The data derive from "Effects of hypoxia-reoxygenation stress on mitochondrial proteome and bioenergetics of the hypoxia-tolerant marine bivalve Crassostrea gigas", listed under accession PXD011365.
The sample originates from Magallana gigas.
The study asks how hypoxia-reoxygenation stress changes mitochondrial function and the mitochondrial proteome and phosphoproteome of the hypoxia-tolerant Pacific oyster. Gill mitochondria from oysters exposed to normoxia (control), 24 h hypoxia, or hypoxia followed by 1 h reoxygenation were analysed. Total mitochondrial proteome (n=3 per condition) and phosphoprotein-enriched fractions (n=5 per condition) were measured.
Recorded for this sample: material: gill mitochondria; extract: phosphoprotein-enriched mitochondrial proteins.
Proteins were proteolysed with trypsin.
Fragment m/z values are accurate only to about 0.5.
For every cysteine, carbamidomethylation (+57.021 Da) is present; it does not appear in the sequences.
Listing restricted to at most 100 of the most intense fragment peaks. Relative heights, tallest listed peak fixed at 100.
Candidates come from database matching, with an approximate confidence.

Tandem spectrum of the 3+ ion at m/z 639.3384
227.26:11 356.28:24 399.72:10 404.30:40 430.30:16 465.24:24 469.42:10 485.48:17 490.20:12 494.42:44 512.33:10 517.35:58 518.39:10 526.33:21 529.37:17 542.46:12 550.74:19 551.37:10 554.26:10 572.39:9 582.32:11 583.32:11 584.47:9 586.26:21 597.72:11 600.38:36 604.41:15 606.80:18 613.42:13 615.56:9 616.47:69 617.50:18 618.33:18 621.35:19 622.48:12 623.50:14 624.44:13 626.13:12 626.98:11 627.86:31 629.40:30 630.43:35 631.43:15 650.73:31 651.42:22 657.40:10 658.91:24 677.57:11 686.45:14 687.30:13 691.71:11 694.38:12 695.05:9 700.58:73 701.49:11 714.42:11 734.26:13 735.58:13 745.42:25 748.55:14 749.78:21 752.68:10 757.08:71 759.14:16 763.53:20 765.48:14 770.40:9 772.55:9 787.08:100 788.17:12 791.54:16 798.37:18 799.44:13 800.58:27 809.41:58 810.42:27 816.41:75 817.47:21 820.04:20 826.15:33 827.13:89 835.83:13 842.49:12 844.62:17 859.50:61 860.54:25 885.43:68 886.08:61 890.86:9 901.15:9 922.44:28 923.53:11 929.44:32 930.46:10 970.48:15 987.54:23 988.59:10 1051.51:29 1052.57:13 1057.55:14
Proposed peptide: TGLQEASEIQNEVISAVK, probability 99%
Formula: C81H138N22O31
Calculated mass: 1914.9898 Da
Mass error: +1.8 ppm
Share of listed intensity explained: 47%
Measured neutral mass: 1914.993 Da
Order taken from the database: T1-Q4, A16-V17
Fragment assignments: 404.30 (y4+), 465.24 (b9++), 494.42 (y9++), 517.35 (y5+), 518.39 (y5+ M+1), 529.37 (b5+ or b10++), 582.32 (b6-H2O+), 583.32 (b6-NH3+), 600.38 (b6+), 615.56 (y11++), 616.47 (y6+), 617.50 (y6+ M+1), 650.73 (b12++), 658.91 (y12++), 694.38 (y13++), 700.58 (b13++), 745.42 (y7+), 757.08 (b14++), 759.14 (y14++), 798.37 (b8-H2O+), 800.58 (b15++), 816.41 (b8+), 817.47 (b8+ M+1), 827.13 (b16-H2O++), 842.49 (y8-NH3+), 859.50 (y8+), 860.54 (y8+ M+1), 885.43 (b17++), 929.44 (b9+), 930.46 (b9+ M+1), 987.54 (y9+), 988.59 (y9+ M+1), 1057.55 (b10+)